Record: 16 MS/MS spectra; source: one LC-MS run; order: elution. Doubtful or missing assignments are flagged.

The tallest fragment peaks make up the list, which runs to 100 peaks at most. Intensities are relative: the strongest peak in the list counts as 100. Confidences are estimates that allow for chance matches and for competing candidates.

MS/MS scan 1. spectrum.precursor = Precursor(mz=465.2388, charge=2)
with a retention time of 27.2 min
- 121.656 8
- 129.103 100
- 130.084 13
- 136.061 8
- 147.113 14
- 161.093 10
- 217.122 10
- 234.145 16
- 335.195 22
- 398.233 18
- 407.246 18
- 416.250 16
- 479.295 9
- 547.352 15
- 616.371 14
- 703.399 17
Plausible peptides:
  KSS[Phospho]LVTSK [fairly high]
  KSSLVT[Phospho]SK [very low]
  KS[Phospho]SLVTSK [very low]
Bond coverage: 4 of 7; Measured neutral mass: 928.463 Da; Residues whose order the peaks leave open: K1-S3, L4-V5
Annotation, taking the likeliest candidate: y1 (147.113), y2 (234.145), y3 (335.195), y5 (547.352), y1-H2O (129.103), y1-NH3 (130.084), y2-NH3 (217.122), y6-H3PO4 (616.371), y7-H3PO4 (703.399), b4-H3PO4 (398.233), p-H3PO4^2 (416.250)

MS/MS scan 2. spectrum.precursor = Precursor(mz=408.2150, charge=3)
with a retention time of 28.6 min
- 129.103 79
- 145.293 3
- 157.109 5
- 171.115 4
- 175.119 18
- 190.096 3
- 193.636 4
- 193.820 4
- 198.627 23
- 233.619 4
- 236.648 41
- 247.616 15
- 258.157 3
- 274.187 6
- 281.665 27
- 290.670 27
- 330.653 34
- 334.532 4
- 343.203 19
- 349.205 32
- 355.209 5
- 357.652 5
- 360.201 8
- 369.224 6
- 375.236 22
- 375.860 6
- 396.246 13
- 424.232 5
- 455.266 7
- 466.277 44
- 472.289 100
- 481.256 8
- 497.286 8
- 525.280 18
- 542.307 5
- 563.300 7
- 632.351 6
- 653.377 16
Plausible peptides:
  RTPS[Phospho]TKPTVR [medium]
  RTPST[Phospho]KPTVR [very low]
  RT[Phospho]PSTKPTVR [very low]
Measured neutral mass: 1221.623 Da
Annotation, taking the likeliest candidate: y1 (175.119), y2 (274.187), y3 (375.236), y4 (472.289), y4^2 (236.648), b2 (258.157), b3 (355.209), y1-H2O (157.109), y4-NH3 (455.266), b4-H3PO4 (424.232), b5-H3PO4 (525.280), b6-H3PO4 (653.377)

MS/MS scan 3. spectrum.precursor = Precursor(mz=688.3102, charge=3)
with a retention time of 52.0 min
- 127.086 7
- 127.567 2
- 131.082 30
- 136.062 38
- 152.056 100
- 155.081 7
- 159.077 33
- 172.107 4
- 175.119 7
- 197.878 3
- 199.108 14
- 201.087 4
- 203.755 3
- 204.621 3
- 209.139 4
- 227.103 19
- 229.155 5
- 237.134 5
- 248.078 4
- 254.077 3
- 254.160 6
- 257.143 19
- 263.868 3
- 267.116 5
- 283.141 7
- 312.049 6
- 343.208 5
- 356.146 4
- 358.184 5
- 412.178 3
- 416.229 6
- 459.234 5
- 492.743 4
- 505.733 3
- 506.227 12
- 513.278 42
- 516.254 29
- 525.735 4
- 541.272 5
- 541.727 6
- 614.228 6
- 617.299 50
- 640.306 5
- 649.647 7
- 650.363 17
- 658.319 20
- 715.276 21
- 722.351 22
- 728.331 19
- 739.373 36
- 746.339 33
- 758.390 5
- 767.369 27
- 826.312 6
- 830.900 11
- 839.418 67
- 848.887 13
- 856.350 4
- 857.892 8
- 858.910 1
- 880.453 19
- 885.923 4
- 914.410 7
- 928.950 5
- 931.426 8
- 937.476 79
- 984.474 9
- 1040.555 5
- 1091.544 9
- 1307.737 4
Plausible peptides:
  SAEPRPELGPGQETGTNS[Phospho]R [fairly high]
  SAEPRPELGPGQETGT[Phospho]NSR [very low]
Bond coverage: 9 of 18; Measured neutral mass: 2061.909 Da; Residues whose order the peaks leave open: S1-A2, E3-R5, P6-E7, P10-G11, Q12-E13, G15-S18
Annotation, taking the likeliest candidate: y1 (175.119), y5 (614.228), y6 (715.276), b2 (159.077), b5 (541.272), b7 (767.369), b8 (880.453), b9 (937.476), b11 (1091.544), y3-H3PO4 (358.184), y4-H3PO4 (459.234), y5-H3PO4 (516.254), y6-H3PO4 (617.299), y7-H3PO4 (746.339), y7-H2O (826.312), y9-H3PO4 (931.426), y16-H3PO4^2 (839.418), a2 (131.082), a5 (513.278), a7 (739.373), GP-CO internal (127.086), GP internal (155.081), EP-CO internal (199.108), AE internal (201.087), EP internal (227.103), PR internal (254.160), PGQ internal (283.141), PRPELG internal (650.363)

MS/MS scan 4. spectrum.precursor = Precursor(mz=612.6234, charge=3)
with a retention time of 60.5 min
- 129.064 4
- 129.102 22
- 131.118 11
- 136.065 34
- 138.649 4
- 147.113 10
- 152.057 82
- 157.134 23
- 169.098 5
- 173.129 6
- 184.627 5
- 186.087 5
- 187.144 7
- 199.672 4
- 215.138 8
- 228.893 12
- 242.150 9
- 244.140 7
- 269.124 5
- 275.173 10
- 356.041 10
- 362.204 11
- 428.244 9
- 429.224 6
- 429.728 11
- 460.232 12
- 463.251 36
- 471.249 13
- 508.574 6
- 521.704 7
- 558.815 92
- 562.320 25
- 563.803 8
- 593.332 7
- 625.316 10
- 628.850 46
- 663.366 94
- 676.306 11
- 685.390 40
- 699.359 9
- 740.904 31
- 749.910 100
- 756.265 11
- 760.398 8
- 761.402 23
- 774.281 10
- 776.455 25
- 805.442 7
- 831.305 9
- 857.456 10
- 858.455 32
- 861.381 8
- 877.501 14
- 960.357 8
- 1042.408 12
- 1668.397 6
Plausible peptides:
  RSS[Phospho]FSEGQTLTVTSGAK [medium]
  RS[Phospho]SFSEGQTLTVTSGAK [very low]
  RSSFS[Phospho]EGQTLTVTSGAK [very low]
Measured neutral mass: 1834.848 Da
Annotation, taking the likeliest candidate: y1 (147.113), y3 (275.173), y4 (362.204), y5 (463.251), y6 (562.320), y7 (663.366), y8 (776.455), y9 (877.501), b2 (244.140), b6 (774.281), b7 (831.305), y1-H2O (129.102), b4-H3PO4 (460.232), b6-H3PO4 (676.306), b6-H2O (756.265), b8-H3PO4 (861.381), b9-H2O (1042.408), b9-H2O^2 (521.704)

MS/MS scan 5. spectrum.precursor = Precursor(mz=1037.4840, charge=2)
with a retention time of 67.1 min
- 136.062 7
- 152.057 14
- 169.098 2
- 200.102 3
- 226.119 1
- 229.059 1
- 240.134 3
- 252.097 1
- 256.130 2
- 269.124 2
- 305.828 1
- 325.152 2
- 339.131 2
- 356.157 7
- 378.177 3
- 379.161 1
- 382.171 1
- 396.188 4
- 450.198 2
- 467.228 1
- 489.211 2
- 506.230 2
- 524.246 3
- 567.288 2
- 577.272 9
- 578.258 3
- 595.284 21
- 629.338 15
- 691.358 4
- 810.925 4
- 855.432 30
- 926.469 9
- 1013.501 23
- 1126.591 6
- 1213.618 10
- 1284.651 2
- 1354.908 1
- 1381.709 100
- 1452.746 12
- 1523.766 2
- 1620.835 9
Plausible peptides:
  AQSS[Phospho]PAAPASLSAPEPASQAR [medium]
  AQS[Phospho]SPAAPASLSAPEPASQAR [very low]
Measured neutral mass: 2072.953 Da
Annotation, taking the likeliest candidate: y6 (629.338), y8 (855.432), y9 (926.469), y10 (1013.501), y11 (1126.591), y12 (1213.618), y13 (1284.651), y14 (1381.709), y14^2 (691.358), y15 (1452.746), y17 (1620.835), y17^2 (810.925), b2 (200.102), b3-H2O (269.124), b4-H3PO4 (356.157), b6-H3PO4 (524.246), b7-H3PO4 (595.284), PA internal (169.098), PAA internal (240.134), PAS internal (256.130)

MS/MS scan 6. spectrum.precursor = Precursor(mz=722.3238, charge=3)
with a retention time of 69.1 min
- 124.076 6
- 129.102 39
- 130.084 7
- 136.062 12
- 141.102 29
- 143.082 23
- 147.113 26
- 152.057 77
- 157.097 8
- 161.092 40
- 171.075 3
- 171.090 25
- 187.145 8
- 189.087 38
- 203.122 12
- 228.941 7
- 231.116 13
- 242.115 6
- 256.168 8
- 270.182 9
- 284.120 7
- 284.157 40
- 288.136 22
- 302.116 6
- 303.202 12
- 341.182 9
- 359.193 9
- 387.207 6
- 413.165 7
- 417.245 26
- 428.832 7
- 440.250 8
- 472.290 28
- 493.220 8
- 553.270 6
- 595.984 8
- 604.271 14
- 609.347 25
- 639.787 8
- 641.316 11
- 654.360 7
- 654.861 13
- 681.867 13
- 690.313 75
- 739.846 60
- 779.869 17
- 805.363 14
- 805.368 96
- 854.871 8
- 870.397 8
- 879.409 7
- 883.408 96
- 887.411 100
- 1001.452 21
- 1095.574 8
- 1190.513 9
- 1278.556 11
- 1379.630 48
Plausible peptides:
  STIGVMVTAS[Phospho]HNPEEDNGVK [fairly high]
Bond coverage: 7 of 19; Measured neutral mass: 2163.950 Da; Residues whose order the peaks leave open: S1-T2, I3-G4, V5-H11, P13-D16, G18-V19
Annotation: y1 (147.113), y3 (303.202), y4 (417.245), y8 (887.411), y9 (1001.452), b2 (189.087), b4 (359.193), b12 (1278.556), b12^2 (639.787), y1-H2O (129.102), y1-NH3 (130.084), y11-H3PO4^2 (604.271), y13-H3PO4 (1379.630), y13-H3PO4^2 (690.313), y14-H3PO4^2 (739.846), y15-H3PO4^2 (805.368), y17-H3PO4^2 (883.408), b2-H2O (171.075), b3-H2O (284.157), b4-H2O (341.182), b5-H2O (440.250), a2 (161.092), GV internal (157.097), VM-CO internal (203.122), VM internal (231.116), IGV internal (270.182), GVM internal (288.136), GVMV internal (387.207)

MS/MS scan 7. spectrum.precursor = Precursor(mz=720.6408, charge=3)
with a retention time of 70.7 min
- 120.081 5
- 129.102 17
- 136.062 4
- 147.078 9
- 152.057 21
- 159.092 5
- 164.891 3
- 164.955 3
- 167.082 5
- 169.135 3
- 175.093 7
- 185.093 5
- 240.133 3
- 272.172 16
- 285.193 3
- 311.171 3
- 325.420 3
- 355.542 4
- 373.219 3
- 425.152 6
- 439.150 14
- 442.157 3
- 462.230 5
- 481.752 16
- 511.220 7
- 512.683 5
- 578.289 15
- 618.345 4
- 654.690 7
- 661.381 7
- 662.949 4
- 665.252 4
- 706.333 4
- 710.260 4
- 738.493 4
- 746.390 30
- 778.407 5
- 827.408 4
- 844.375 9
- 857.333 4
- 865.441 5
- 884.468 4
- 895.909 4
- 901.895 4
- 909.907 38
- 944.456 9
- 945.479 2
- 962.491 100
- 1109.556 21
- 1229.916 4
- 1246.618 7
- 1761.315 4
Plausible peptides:
  SSPS[Phospho]TENMHFPSSISSQTR [low]
  SSPST[Phospho]ENMHFPSSISSQTR [very low]
  SS[Phospho]PSTENMHFPSSISSQTR [very low]
  S[Phospho]SPSTENMHFPSSISSQTR [very low]
Measured neutral mass: 2158.901 Da
Annotation, taking the likeliest candidate: y5 (578.289), y7 (778.407), y8 (865.441), y9 (962.491), y9^2 (481.752), y10 (1109.556), y11 (1246.618), y16-H3PO4^2 (895.909), a2 (147.078), imm(F) (120.081)

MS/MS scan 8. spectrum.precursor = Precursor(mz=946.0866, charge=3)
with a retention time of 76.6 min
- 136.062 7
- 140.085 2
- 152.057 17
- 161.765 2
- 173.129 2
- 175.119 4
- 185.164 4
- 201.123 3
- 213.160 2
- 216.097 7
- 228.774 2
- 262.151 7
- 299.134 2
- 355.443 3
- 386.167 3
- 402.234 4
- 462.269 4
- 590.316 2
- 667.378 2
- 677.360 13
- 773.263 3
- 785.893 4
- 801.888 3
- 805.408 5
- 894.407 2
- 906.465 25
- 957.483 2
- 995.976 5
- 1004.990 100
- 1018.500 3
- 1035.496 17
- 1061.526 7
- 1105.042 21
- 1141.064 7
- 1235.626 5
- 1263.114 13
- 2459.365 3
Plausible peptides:
  SQSSEGVSSLSSS[Phospho]PSNSLETQSQSLSR [medium]
  SQSSEGVSSLSSSPS[Phospho]NSLETQSQSLSR [very low]
Measured neutral mass: 2835.238 Da
Annotation, taking the likeliest candidate: y1 (175.119), y2 (262.151), y4 (462.269), y5 (590.316), y6 (677.360), y7 (805.408), y8 (906.465), y9 (1035.496), y11 (1235.626), y16^2 (894.407), b2 (216.097), y9-NH3 (1018.500), y15-H3PO4^2 (801.888), PSN internal (299.134), PSNS internal (386.167)

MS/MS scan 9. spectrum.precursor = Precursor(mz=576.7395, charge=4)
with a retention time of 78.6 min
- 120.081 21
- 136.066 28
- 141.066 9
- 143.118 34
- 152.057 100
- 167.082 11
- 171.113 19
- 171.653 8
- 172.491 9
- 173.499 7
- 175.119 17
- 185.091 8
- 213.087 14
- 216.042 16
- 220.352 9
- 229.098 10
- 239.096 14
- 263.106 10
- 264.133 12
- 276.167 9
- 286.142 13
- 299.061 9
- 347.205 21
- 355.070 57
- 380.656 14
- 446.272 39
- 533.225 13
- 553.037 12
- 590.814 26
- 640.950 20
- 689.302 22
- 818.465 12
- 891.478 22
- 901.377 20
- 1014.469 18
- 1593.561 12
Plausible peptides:
  VADPDHDHTGFLT[Phospho]EY[Phospho]VATR [fairly high]
Bond coverage: 7 of 18; Measured neutral mass: 2302.929 Da; Residues whose order the peaks leave open: V1-A2, P4-E14
Annotation: y1 (175.119), y2 (276.167), y3 (347.205), y4 (446.272), y5 (689.302), b2 (171.113), b3 (286.142), y7-H3PO4 (901.377), y8-H3PO4 (1014.469), a2 (143.118), imm(F) (120.081), imm(Y(ph)) (216.042)

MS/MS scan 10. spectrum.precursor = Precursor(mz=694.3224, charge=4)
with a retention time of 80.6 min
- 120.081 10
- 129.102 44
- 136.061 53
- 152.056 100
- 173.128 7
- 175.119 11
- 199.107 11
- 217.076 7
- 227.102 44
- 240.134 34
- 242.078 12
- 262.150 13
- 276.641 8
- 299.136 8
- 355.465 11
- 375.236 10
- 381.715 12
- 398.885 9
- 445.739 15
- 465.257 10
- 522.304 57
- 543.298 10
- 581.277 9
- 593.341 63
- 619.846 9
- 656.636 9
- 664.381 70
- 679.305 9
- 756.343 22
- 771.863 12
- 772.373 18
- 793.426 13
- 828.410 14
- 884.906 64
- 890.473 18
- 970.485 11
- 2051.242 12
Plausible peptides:
  EKPELS[Phospho]EPSHLNGPSSDPEAAFLSR [very low]
  EKPELSEPSHLNGPS[Phospho]SDPEAAFLSR [very low]
  EKPELSEPSHLNGPSS[Phospho]DPEAAFLSR [very low]
  EKPELSEPS[Phospho]HLNGPSSDPEAAFLSR [very low]
Measured neutral mass: 2773.260 Da
Annotation, taking the likeliest candidate: y1 (175.119), y2 (262.150), y3 (375.236), y4 (522.304), y5 (593.341), y6 (664.381), y7 (793.426), y8 (890.473), y8^2 (445.739), y11-H2O^2 (581.277), y15-NH3^2 (772.373), b2-H2O (240.134), PE-CO internal (199.107), PE internal (227.102), imm(F) (120.081)

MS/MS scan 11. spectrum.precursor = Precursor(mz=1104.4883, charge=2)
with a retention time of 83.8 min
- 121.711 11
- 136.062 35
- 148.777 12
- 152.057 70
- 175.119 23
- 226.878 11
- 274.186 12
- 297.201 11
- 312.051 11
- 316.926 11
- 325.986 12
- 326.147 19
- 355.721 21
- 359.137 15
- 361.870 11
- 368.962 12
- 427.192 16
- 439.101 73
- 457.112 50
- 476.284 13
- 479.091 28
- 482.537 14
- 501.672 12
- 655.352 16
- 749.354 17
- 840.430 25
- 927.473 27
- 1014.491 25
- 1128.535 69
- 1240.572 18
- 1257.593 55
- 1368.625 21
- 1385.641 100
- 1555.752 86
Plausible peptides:
  TQS[Phospho]QQGLQENSSGQSFFVR [low]
  T[Phospho]QSQQGLQENSSGQSFFVR [low]
Measured neutral mass: 2206.962 Da
Annotation, taking the likeliest candidate: y1 (175.119), y2 (274.186), y5 (655.352), y7 (840.430), y8 (927.473), y9 (1014.491), y10 (1128.535), y11 (1257.593), y12 (1385.641), y14 (1555.752), y11-NH3 (1240.572), y12-NH3 (1368.625), b4-H3PO4 (427.192)

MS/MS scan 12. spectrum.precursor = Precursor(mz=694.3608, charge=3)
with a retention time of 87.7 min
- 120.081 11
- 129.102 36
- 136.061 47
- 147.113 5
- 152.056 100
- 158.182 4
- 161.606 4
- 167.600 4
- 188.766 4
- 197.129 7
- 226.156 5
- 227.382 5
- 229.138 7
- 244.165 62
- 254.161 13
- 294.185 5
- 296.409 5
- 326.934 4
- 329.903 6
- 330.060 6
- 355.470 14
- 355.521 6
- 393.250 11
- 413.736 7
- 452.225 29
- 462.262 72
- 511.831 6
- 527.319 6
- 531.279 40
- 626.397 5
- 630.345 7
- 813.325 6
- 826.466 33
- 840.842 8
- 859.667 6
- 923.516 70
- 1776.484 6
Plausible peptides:
  RPES[Phospho]PPSILTPPVVPTADK [fairly high]
  RPESPPS[Phospho]ILTPPVVPTADK [very low]
Bond coverage: 6 of 18; Measured neutral mass: 2080.061 Da; Residues whose order the peaks leave open: R1-P2, E3-T10, P12-V13, P15-D18
Annotation, taking the likeliest candidate: y1 (147.113), y5 (531.279), y6 (630.345), y8 (826.466), y8^2 (413.736), y9 (923.516), y9^2 (462.262), b2 (254.161), y1-H2O (129.102), b4-H3PO4 (452.225), b7-H2O (813.325), PV internal (197.129), PPVV internal (393.250)

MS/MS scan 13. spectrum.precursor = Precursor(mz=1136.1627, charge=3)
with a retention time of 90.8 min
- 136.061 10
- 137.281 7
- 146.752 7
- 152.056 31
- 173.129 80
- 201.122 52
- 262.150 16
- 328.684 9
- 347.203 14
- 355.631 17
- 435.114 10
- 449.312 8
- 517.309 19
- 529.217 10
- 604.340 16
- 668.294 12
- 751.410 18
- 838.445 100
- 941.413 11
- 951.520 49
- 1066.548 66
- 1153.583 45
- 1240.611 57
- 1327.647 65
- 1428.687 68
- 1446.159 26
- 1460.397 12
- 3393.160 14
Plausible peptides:
  SLTDPS[Phospho]QESHTEAISDAETSSSDISFSGIATR [very low]
  SLTDPSQES[Phospho]HTEAISDAETSSSDISFSGIATR [very low]
  SLTDPSQESHTEAIS[Phospho]DAETSSSDISFSGIATR [very low]
  SLTDPSQESHT[Phospho]EAISDAETSSSDISFSGIATR [very low]
Measured neutral mass: 3405.466 Da
Annotation, taking the likeliest candidate: y3 (347.203), y5 (517.309), y6 (604.340), y7 (751.410), y8 (838.445), y9 (951.520), y10 (1066.548), y11 (1153.583), y12 (1240.611), y13 (1327.647), y14 (1428.687), b2 (201.122), a2 (173.129)

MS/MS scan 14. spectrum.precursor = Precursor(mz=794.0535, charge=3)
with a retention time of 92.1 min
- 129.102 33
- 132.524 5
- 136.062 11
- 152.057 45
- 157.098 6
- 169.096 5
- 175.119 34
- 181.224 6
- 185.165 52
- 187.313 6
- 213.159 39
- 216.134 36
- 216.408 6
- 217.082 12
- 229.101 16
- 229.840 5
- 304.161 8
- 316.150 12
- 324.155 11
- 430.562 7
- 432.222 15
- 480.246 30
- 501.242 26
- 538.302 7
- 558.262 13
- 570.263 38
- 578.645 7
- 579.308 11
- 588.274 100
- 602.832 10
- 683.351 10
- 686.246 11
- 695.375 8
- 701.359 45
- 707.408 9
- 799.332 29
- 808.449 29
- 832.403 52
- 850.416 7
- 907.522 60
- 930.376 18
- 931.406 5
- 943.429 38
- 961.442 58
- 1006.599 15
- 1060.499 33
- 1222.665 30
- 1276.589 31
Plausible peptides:
  VLSKPPEGVVSEVEMLSS[Phospho]QER [fairly high]
Bond coverage: 11 of 20; Measured neutral mass: 2379.139 Da; Residues whose order the peaks leave open: V1-L2, S3-G8, S11-E12, V13-E14, S17-S18
Annotation: y1 (175.119), y2 (304.161), y3 (432.222), y5 (686.246), y6 (799.332), y7 (930.376), b2 (213.159), b8 (808.449), b9 (907.522), b10 (1006.599), b12 (1222.665), y4-H3PO4 (501.242), y5-H3PO4 (588.274), y6-H3PO4 (701.359), y7-H3PO4 (832.403), y8-H3PO4 (961.442), y9-H3PO4 (1060.499), y11-H3PO4 (1276.589), b11-H2O^2 (538.302), b12-H2O^2 (602.832), a2 (185.165), GV-CO internal (129.102), GV internal (157.098), SK internal (216.134), SE internal (217.082), VSE internal (316.150), PPE internal (324.155), PPEGV internal (480.246), PPEGVV internal (579.308)

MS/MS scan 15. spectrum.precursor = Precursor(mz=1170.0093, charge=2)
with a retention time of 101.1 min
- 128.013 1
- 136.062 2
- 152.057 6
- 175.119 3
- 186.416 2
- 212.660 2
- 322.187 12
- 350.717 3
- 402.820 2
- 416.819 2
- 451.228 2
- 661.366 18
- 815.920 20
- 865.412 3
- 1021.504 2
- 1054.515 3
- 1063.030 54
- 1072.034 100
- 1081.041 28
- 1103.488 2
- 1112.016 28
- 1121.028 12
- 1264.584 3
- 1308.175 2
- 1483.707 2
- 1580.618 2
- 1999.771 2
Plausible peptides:
  ELSNS[Phospho]PLRENSFGS[Phospho]PLEFR [medium]
  ELS[Phospho]NSPLRENSFGS[Phospho]PLEFR [very low]
  ELSNS[Phospho]PLRENS[Phospho]FGSPLEFR [very low]
Measured neutral mass: 2338.004 Da
Annotation, taking the likeliest candidate: y1 (175.119), y2 (322.187), y3 (451.228), y5 (661.366), y9-H3PO4 (1021.504), y11-H3PO4 (1264.584), y14-H3PO4^2 (815.920), p-H3PO4^2 (1121.028)

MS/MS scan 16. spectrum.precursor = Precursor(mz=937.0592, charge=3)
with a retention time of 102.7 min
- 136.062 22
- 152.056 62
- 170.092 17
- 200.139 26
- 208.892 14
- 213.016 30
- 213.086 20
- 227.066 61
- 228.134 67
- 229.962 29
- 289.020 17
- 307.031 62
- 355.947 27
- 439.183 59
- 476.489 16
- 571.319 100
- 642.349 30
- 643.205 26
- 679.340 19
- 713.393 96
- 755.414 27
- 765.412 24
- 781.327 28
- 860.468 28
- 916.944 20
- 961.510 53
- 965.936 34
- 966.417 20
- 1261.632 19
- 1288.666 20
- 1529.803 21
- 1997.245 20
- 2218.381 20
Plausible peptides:
  NLDPDPEPPS[Phospho]PDS[Phospho]PTETFAAPAEVR [fairly high]
Bond coverage: 8 of 24; Measured neutral mass: 2808.156 Da; Residues whose order the peaks leave open: N1-L2, D3-E7, P8-S13, P14-E16, P21-R25
Annotation: y5 (571.319), y6 (642.349), y7 (713.393), y8 (860.468), y9 (961.510), y12 (1288.666), b2 (228.134), b7 (781.327), y13-H3PO4^2 (679.340), y18-H3PO4^2 (965.936), a2 (200.139), DP internal (213.086), PDPE internal (439.183)

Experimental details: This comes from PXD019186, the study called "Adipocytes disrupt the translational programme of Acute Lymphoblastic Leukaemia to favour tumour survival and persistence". Source organism: Homo sapiens. Sample conditions: strain: Nalm-6; material: leukaemia cells isolated from co-culture; health: acute lymphoblastic leukaemia; medium: RPMI 1640 with 10% FBS; extract: phosphopeptides (TiO2 enrichment). Protein cleavage by trypsin. MS instrument: Q Exactive.